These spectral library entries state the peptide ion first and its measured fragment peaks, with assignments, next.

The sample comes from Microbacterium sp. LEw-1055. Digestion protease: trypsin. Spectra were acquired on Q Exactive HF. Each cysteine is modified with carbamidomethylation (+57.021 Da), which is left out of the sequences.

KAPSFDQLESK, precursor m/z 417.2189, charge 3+
-----
88.040 <1509> (immonium D)
101.071 <909> (immonium Q)
102.055 <253> (immonium E)
103.055 <385>
120.081 <10000> (immonium F)
129.102 <4097> (y(1)-H2O)
130.086 <1038> (y(1)-NH3)
133.061 <765>
147.113 <1390> (y(1))
153.102 <218>
157.097 <176> (internal-PS-CO)
167.081 <280> (internal-PS-H2O)
169.097 <184> (internal-AP)
171.113 <291>
175.118 <182>
182.129 <240> (b(2)-H2O)
185.092 <778> (internal-PS)
197.128 <255>
200.140 <681> (b(2))
207.113 <323> (internal-SF-CO)
213.128 <656>
216.134 <626> (y(2)-H2O)
234.144 <2869> (y(2))
235.109 <234> (internal-SF)
244.092 <648> (internal-DQ)
256.130 <232> (internal-APS)
268.166 <186>
294.147 <198>
314.148 <223> (internal-PSF-H2O)
332.159 <720> (internal-PSF)
339.205 <224>
345.179 <1860> (y(3)-H2O)
363.186 <708> (y(3))
366.211 <747> (b(4)-H2O)
367.201 <180> (b(4)-NH3)
384.224 <887> (b(4))
402.242 <180>
447.187 <629> (internal-PSFD)
476.270 <748> (y(4))
531.290 <226> (b(5))
549.323 <189>
587.304 <647> (y(5)-NH3)
-----
P(correct): 99%

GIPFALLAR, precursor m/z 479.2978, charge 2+
-----
70.066 <10000> (immonium P)
86.097 <2170> (immonium L/I)
120.082 <407> (immonium F)
125.264 <299>
143.118 <3044> (a(2))
175.119 <1357> (y(1))
185.128 <350> (internal-AL)
217.134 <3582> (internal-PF-CO)
245.129 <1455> (internal-PF)
309.288 <311>
316.165 <572> (internal-PFA)
359.240 <528> (y(3))
472.324 <522> (y(4))
543.363 <3174> (y(5))
690.430 <2443> (y(6))
787.479 <395> (y(7))
-----
P(correct): 99%